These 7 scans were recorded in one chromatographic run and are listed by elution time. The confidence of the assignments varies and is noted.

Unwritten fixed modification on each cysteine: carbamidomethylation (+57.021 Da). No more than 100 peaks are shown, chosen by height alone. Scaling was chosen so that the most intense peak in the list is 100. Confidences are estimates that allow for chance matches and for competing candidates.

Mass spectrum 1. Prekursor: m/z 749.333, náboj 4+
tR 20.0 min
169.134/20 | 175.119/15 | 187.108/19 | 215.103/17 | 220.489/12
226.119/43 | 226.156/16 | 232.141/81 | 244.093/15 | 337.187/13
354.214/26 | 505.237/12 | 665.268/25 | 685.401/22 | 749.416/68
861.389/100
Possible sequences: {"VDQDKDKDCSLDCGGSPQKPVCASDGR": 0.60}
Identified fragments:
| m/z | ion |
|---|---|
| 175.119 | y1 |
| 232.141 | y2 |
| 505.237 | y5 |
| 665.268 | y6 |
| 861.389 | y8 |
| 215.103 | b2 |
| 187.108 | a2 |
| 226.119 | int(PQ) |
| 226.156 | int(KP) |
| 244.093 | int(DQ) |
| 354.214 | int(PQK) |

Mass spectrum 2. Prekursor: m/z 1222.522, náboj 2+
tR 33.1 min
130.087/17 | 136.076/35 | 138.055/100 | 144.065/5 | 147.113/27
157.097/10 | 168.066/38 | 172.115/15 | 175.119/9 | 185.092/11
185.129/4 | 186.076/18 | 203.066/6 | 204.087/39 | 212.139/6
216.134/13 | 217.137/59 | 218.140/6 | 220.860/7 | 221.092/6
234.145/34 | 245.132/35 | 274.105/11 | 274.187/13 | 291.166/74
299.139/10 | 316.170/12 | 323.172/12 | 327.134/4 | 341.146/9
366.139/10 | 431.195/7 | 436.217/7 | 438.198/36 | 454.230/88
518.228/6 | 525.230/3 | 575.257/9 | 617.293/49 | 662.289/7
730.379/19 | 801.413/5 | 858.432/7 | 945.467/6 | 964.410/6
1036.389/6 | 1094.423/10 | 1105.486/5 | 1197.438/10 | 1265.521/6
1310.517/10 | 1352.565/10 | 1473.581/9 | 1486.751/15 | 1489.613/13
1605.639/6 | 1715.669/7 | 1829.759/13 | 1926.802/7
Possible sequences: {"MLADSPPQDHSCCSGALYYGSK": 0.99}
Cleavages seen: 17 of 21
Source protein: Inter-alpha-trypsin inhibitor heavy chain 2 (ITIH2, F7DAF6)
Position in protein: 639-660
Identified fragments:
| m/z | ion |
|---|---|
| 147.113 | y1 |
| 234.145 | y2 |
| 291.166 | y3 |
| 454.230 | y4 |
| 617.293 | y5 |
| 730.379 | y6 |
| 801.413 | y7 |
| 858.432 | y8 |
| 945.467 | y9 |
| 1265.521 | y11 |
| 1352.565 | y12 |
| 1489.613 | y13 |
| 1829.759 | y16 |
| 1926.802 | y17 |
| 245.132 | b2 |
| 316.170 | b3 |
| 431.195 | b4 |
| 518.228 | b5 |
| 130.087 | y1-NH3 |
| 216.134 | y2-H2O |
| 436.217 | y4-H2O |
| 1715.669 | y15-NH3 |
| 217.137 | a2 |
| 157.097 | int(SP-CO) |
| 185.092 | int(SP) |
| 185.129 | int(LA) |
| 203.066 | int(DS) |
| 221.092 | int(YG) |
| 274.105 | int(ADS) |
| 299.139 | int(YY-CO) |
| 323.172 | int(PPQ) |
| 327.134 | int(YY) |
| 341.146 | int(PQD) |
| 438.198 | int(PPQD) |
| 575.257 | int(PPQDH) |
| 662.289 | int(PPQDHS) |
| 136.076 | Imm-Y |
| 218.140 | a2 iso1 |

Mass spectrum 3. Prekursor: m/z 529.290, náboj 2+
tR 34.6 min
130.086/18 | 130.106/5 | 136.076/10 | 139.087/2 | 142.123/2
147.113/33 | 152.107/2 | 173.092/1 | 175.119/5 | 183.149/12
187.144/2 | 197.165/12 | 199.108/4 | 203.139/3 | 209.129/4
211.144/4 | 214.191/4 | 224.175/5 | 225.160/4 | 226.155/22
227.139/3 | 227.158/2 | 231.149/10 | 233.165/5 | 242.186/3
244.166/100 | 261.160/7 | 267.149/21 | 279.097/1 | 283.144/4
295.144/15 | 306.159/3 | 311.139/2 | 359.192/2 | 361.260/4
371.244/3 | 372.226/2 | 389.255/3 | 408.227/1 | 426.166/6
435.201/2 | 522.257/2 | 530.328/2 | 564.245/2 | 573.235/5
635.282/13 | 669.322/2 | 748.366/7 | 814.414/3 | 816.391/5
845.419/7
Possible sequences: {"KIFFYDPK": 0.99}
Cleavages seen: 6 of 7
Source protein: Paraoxonase (PON1, F7DTV1)
Position in protein: 323-330
Identified fragments:
| m/z | ion |
|---|---|
| 147.113 | y1 |
| 244.166 | y2 |
| 359.192 | y3 |
| 522.257 | y4 |
| 669.322 | y5 |
| 816.391 | y6 |
| 242.186 | b2 |
| 389.255 | b3 |
| 814.414 | b6 |
| 130.086 | y1-NH3 |
| 226.155 | y2-H2O |
| 227.139 | y2-NH3 |
| 224.175 | b2-H2O |
| 225.160 | b2-NH3 |
| 371.244 | b3-H2O |
| 372.226 | b3-NH3 |
| 214.191 | a2 |
| 361.260 | a3 |
| 233.165 | int(IF-CO) |
| 261.160 | int(IF) |
| 267.149 | int(FF-CO) |
| 279.097 | int(YD) |
| 283.144 | int(FY-CO) |
| 295.144 | int(FF) |
| 311.139 | int(FY) |
| 408.227 | int(IFF) |
| 426.166 | int(FYD) |
| 573.235 | int(FFYD) |
| 136.076 | Imm-Y |
| 227.158 | y2-H2O iso1 |
Apparently also in the isolation window: LTPLAEEMR, 2+, precursor 530.28. Ions: y1 175.119, y2 306.159, y3 435.201, y4 564.245, y5 635.282, y6 748.366, y7 845.419

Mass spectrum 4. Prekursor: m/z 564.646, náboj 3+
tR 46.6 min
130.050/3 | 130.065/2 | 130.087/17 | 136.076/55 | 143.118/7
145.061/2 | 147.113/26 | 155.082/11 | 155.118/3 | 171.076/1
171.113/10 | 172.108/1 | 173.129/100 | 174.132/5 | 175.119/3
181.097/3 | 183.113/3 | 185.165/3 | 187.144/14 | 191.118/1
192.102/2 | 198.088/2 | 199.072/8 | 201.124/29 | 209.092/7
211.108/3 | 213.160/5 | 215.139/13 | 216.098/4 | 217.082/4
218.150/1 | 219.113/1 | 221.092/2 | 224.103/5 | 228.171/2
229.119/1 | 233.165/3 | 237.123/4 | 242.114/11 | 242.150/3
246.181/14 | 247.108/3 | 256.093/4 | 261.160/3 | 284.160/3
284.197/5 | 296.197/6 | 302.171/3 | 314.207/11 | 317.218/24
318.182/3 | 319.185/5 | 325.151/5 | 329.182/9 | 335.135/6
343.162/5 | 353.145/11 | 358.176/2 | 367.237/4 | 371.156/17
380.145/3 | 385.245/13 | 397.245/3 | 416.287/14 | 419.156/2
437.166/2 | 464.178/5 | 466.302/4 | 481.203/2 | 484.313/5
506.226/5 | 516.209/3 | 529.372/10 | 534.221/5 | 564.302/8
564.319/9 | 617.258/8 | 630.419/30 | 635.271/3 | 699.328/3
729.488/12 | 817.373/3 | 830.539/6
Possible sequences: {"SLQPGSEYTVTLVAVK": 0.99}
Cleavages seen: 11 of 15
Source protein: Fibronectin (FN1, Q28377)
Position in protein: 1055-1070
Identified fragments:
| m/z | ion |
|---|---|
| 147.113 | y1 |
| 246.181 | y2 |
| 317.218 | y3 |
| 416.287 | y4 |
| 529.372 | y5 |
| 630.419 | y6 |
| 729.488 | y7 |
| 830.539 | y8 |
| 201.124 | b2 |
| 329.182 | b3 |
| 699.328 | b7 |
| 130.087 | y1-NH3 |
| 228.171 | y2-H2O |
| 183.113 | b2-H2O |
| 173.129 | a2 |
| 143.118 | int(VA-CO) |
| 145.061 | int(GS) |
| 155.082 | int(PG) |
| 171.113 | int(VA) |
| 185.165 | int(LV-CO) |
| 187.144 | int(TL-CO) |
| 199.072 | int(SE-H2O) |
| 213.160 | int(LV) |
| 215.139 | int(TL) |
| 217.082 | int(SE) |
| 224.103 | int(PGS-H2O) |
| 242.114 | int(PGS) |
| 242.150 | int(LQ) |
| 284.160 | int(TVT-H2O) |
| 284.197 | int(LVA) |
| 296.197 | int(VTL-H2O) |
| 302.171 | int(TVT) |
| 314.207 | int(VTL) |
| 371.156 | int(PGSE) |
| 380.145 | int(SEY) |
| 385.245 | int(TLVA) |
| 437.166 | int(GSEY) |
| 534.221 | int(PGSEY) |
| 635.271 | int(PGSEYT) |
| 136.076 | Imm-Y |
| 174.132 | a2 iso1 |

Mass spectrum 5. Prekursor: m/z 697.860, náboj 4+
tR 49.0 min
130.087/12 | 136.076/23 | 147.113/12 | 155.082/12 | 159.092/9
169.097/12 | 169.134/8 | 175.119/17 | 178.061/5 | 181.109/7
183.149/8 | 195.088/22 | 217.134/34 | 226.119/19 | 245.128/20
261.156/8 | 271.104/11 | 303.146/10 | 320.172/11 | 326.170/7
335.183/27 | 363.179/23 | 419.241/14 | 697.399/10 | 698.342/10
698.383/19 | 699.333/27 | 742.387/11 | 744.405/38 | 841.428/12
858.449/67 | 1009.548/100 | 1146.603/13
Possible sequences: {"YRVPLDNPFVSEPGAHPAVYAYGIR": 0.90}
Cleavages seen: 8 of 24
Source protein: HHIP like 2 (HHIPL2, F6TAH8)
Position in protein: 398-422
Identified fragments:
| m/z | ion |
|---|---|
| 175.119 | y1 |
| 742.387 | y6 |
| 1009.548 | y9 |
| 1146.603 | y10 |
| 320.172 | b2 |
| 419.241 | b3 |
| 744.405 | b6 |
| 858.449 | b7 |
| 303.146 | b2-NH3 |
| 841.428 | b7-NH3 |
| 155.082 | int(PG) |
| 169.097 | int(PA) |
| 217.134 | int(PF-CO) |
| 226.119 | int(PGA) |
| 245.128 | int(PF) |
| 326.170 | int(PLD) |
| 363.179 | int(PGAH) |
| 136.076 | Imm-Y |

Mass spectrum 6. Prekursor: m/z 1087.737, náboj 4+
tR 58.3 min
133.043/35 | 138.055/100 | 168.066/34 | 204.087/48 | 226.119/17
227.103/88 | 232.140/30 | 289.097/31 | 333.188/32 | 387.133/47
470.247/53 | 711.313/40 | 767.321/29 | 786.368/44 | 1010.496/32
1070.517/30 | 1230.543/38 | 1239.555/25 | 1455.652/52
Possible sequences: {"ISCQFMLCPELPPNCIETVVAADSCPQCGQVGCVHTGR": 0.60}
Identified fragments:
| m/z | ion |
|---|---|
| 232.140 | y2 |
| 333.188 | y3 |
| 470.247 | y4 |
| 786.368 | y7 |
| 1070.517 | y10 |
| 1230.543 | y11 |
| 1455.652 | y13 |
| 767.321 | b6 |
| 387.133 | int(CPE) |
| 711.313 | int(PPNCIE) |
| 133.043 | Imm-C(cam) |

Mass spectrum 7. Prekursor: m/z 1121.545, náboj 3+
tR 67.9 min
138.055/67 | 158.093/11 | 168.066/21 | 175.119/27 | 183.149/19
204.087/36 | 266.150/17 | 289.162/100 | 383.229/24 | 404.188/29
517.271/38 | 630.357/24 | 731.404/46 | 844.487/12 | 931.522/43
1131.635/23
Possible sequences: {"VETDAQTGLPSVVLGECSDDSASISLTLLDNR": 0.90}
Cleavages seen: 9 of 31
Identified fragments:
| m/z | ion |
|---|---|
| 175.119 | y1 |
| 289.162 | y2 |
| 404.188 | y3 |
| 517.271 | y4 |
| 630.357 | y5 |
| 731.404 | y6 |
| 844.487 | y7 |
| 931.522 | y8 |
| 1131.635 | y10 |
| 158.093 | y1-NH3 |
| 383.229 | int(PSVV) |

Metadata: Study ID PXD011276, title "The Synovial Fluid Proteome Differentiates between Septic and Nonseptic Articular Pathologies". This one is from Equus caballus. Sample details: material: synovial fluid; health: osteochondrosis; extract: ProteoMiner low-abundance protein enrichment, on-bead tryptic digest. enzyme=trypsin. The mass spectrometer was Q Exactive.